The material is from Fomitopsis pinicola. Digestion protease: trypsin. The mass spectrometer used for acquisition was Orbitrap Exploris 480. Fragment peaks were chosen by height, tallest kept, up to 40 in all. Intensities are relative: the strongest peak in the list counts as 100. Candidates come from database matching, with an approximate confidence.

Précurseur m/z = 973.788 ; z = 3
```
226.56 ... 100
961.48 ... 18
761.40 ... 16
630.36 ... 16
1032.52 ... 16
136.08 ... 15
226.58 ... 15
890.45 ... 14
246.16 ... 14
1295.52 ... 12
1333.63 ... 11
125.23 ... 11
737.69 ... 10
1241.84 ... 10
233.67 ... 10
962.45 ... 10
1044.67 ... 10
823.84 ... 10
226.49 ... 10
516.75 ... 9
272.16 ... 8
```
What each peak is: 246.16 [y2 +AR], 630.36 [y6], 761.40 [y7 +M], 890.45 [y8 +E], 961.48 [y9 +A], 1032.52 [y10 +A], 136.08 [imm(Y)]
Best candidate: LYDLQGDYQQYSLGNEAAEMGVIDAR, tentative
Measured neutral mass: 2918.342 Da